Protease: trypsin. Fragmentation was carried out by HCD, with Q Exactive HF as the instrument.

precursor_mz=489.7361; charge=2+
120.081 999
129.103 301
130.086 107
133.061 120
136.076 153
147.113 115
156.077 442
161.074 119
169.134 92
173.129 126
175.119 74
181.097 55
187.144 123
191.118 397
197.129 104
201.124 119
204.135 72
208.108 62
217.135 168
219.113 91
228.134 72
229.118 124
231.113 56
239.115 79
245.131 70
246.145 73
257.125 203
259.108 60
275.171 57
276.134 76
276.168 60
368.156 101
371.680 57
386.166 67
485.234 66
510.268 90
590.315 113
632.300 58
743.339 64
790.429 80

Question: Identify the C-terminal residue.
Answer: H, that is, histidine.

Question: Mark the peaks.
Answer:
* 120.081 = imm. F
* 156.077 = y1
* 191.118 = a2
* 201.124 = int. VE-CO
* 219.113 = b2
* 229.118 = int. VE
* 239.115 = y2-H2O
* 257.125 = y2
* 276.134 = int. FQ
* 368.156 = y3-H2O
* 371.680 = y6-H2O++
* 386.166 = y3
* 485.234 = y4
* 632.300 = y5
* 743.339 = y6-NH3

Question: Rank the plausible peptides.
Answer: AFQFVETH
P(correct): 99%

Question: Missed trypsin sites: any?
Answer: There are none.

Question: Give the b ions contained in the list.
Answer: b2.

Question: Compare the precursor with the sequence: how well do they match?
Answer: With a calculated m/z of 489.7376, the error comes to -3.1 ppm.